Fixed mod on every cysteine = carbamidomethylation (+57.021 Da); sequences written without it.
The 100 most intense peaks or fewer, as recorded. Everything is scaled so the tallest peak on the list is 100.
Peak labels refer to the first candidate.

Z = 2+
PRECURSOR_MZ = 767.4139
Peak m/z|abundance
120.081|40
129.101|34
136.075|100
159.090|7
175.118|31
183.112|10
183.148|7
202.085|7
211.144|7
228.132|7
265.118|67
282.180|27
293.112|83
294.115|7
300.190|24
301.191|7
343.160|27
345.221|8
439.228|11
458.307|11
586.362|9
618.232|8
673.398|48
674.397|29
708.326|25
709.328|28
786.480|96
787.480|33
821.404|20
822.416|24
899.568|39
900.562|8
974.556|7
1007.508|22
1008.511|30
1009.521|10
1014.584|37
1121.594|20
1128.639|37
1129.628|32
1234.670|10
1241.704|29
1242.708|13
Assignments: 175.12 y1 +R, 345.22 y3 +GI, 458.31 y4 +L, 586.36 y5 +Q, 673.40 y6 +S, 786.48 y7 +L, 899.57 y8 +I, 1014.58 y9 +D, 1128.64 y10 +N, 1241.70 y11 +L, 293.11 b2 +YE, 618.23 b5-NH3, 265.12 a2, 228.13 int LN, 343.16 int LND, 136.08 imm(Y), 294.12 b2 isotope, 674.40 y6 isotope, 787.48 y7 isotope, 1242.71 y11 isotope
Peptide call: YELNDILSQLGIR
Assignment confidence: 99%
PTMs: none
Chemical formula: C68H112N18O22
Monoisotopic mass: 1532.8199 Da
Mass error: -4.3 ppm
Share of listed intensity explained: 63%
Cleavages seen: 10 of 12
Measured neutral mass: 1532.813 Da
Order taken from the database: Y1-E2, G11-I12

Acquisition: Proteins were subjected to digestion with trypsin.